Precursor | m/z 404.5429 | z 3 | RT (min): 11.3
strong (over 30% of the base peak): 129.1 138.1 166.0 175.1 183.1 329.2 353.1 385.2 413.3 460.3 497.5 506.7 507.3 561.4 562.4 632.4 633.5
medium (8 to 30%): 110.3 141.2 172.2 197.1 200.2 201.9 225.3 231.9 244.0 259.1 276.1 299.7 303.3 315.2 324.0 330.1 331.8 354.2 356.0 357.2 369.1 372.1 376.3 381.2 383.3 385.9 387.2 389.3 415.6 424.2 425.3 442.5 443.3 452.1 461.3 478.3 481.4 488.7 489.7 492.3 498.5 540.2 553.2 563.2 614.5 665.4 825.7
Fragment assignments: {"175.1": "y1", "276.1": "y2", "389.3": "y3", "460.3": "y4", "561.4": "y5", "632.4": "y6", "385.2": "y7²⁺", "478.3": "y9²⁺", "506.7": "y10²⁺", "200.2": "b2", "259.1": "y2-NH3", "183.1": "b2-NH3", "172.2": "a2", "461.3": "y4+i", "562.4": "y5+i", "633.5": "y6+i"}
Candidate: AQGADHATALTR
Reliability: 99%
PTMs: none
Formula: C49H82N18O18
Intensity explained: 38%
Backbone bonds with an ion: 9 of 11

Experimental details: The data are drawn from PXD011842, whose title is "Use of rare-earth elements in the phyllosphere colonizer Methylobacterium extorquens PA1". The sample comes from Methylorubrum extorquens PA1. Sample details: strain: PA1; material: bacterial cells. Protein cleavage by trypsin. The mass spectrometer used was Orbitrap Fusion, with HCD as the fragmentation method. The fragment scans are low resolution (about ±0.5 m/z).